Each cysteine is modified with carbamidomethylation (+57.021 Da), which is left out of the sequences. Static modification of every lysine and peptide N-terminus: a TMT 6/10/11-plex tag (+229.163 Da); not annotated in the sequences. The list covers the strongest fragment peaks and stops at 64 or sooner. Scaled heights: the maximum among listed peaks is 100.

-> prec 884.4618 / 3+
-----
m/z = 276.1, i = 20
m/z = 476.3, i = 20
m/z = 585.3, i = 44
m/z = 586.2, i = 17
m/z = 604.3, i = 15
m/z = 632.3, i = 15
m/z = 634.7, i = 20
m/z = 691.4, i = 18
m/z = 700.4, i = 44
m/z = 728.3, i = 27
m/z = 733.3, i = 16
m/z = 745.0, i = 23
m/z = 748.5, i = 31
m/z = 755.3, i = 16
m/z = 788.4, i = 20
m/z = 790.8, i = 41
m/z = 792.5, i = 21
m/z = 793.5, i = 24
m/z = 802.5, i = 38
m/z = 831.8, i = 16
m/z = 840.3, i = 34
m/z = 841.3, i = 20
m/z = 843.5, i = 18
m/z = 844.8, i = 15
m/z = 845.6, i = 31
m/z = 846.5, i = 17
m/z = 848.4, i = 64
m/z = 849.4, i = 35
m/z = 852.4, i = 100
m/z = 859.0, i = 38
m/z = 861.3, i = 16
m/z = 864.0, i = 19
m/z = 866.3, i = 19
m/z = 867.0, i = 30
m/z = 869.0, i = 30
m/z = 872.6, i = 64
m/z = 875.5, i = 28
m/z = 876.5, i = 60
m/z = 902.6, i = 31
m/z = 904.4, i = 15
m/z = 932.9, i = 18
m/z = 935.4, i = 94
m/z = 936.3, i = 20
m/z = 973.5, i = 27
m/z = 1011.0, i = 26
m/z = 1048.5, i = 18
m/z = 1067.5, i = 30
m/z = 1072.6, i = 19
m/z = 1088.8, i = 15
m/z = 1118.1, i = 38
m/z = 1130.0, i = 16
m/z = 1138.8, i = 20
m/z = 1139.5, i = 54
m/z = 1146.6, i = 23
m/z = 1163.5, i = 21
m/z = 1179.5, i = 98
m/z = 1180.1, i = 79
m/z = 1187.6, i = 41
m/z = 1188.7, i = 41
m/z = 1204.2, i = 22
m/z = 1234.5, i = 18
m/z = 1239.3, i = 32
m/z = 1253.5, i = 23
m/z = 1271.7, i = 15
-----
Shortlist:
#1 ELIYQPTLTEADLSDEQTVTR (99%)
Mods: only the fixed ones; Precursor mass error: +3.6 ppm; Intensity explained: 49%; Backbone bonds with an ion: 16 of 20; Taxon: Escherichia coli; Neutral mass: 2650.364 Da
Peak annotations: y8+ at 935.4 | y7+ at 848.4 | b5+ at 876.5 | b18++ at 1139.5 | b3+ at 585.3 | b10-H2O++ at 700.4 | b19++ at 1188.7 | b8+ at 1187.6 | b12++ at 802.5 | b13++ at 859.0 | y7+ isotope at 849.4 | y15++ at 840.3 | b20++ at 1239.3 | b14++ at 902.6 | b4+ at 748.5 | b6+ at 973.5 | b12-H2O++ at 793.5 | b11++ at 745.0 | y10+ at 1163.5 | y8+ isotope at 936.3 | y4+ at 476.3 | y2+ at 276.1 | y9+ at 1048.5 | y11+ at 1234.5 | b3+ isotope at 586.2 | y6+ at 733.3 | b18-H2O++ at 1130.0 | b9-NH3+ at 1271.7 | b17++ at 1088.8 | y5+ at 604.3

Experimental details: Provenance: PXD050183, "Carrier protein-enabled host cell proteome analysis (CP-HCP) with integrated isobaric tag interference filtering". The sample derives from Escherichia coli. The sample: strain: DH5-alpha; material: cell lysate digest; medium: LB broth. Protease for the digest: trypsin. Data were collected with CID fragmentation on Orbitrap Fusion. Fragment tolerance: 0.5 m/z.